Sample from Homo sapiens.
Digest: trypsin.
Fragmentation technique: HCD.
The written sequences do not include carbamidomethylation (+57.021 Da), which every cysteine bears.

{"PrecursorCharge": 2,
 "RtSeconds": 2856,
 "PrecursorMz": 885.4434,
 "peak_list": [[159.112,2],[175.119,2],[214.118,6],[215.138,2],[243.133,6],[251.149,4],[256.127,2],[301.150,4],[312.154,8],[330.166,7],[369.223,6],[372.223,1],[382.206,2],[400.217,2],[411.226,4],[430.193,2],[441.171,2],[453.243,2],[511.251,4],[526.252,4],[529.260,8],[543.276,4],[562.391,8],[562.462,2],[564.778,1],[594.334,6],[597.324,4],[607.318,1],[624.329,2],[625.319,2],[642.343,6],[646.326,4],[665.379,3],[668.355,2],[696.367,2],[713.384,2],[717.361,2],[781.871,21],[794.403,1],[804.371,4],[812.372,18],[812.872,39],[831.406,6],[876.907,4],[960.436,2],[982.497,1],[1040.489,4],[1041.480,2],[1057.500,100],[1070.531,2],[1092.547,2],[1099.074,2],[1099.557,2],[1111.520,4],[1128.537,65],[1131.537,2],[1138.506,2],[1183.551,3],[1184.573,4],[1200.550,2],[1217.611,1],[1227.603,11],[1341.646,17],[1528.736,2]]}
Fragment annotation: 175.12 y1, 646.33 y6, 717.36 y7, 831.41 y8, 960.44 y9, 1057.50 y10, 529.26 y10++, 1128.54 y11, 564.78 y11++, 1227.60 y12, 1341.65 y13, 243.13 b2, 330.17 b3, 543.28 b5, 642.34 b6, 713.38 b7, 1111.52 y11-NH3, 312.15 b3-H2O, 411.23 b4-H2O, 526.25 b5-NH3, 624.33 b6-H2O, 625.32 b6-NH3, 215.14 a2, 214.12 internal VN, 301.15 internal SVN, 382.21 internal NVAP, 400.22 internal SVNV, 430.19 internal ESVN
Likeliest peptide: IESVNVAPENAGTQQGR
Match confidence: 0.99
Elemental formula: C72H120N24O28 | Precursor error: +1.0 ppm | Backbone bonds with an ion: 11 of 16 | Protein: Transcription factor E2F8 (E2F8, A0AVK6) | Precursor neutral mass: 1768.872 Da